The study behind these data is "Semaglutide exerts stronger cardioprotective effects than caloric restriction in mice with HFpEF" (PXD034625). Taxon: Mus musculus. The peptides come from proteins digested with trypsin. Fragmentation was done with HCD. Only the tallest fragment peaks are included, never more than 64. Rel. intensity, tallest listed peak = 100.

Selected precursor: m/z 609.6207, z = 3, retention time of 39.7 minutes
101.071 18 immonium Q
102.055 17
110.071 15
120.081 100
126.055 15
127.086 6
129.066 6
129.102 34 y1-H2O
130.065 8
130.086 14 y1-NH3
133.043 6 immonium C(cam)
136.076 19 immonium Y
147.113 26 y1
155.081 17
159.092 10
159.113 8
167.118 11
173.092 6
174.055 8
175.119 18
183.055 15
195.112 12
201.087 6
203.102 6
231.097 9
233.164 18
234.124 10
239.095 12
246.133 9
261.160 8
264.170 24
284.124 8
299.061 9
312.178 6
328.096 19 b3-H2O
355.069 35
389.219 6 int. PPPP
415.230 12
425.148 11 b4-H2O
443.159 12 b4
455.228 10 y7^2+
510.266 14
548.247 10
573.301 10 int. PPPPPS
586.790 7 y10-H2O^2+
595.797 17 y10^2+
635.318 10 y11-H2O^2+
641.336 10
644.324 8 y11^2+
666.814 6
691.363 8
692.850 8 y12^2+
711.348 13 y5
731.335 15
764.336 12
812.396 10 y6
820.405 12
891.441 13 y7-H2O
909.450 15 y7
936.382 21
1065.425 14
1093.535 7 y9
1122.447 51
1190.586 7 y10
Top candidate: C(+39.99)TTPPPPPSPTYQC(+57.02)LK (likely, 70%)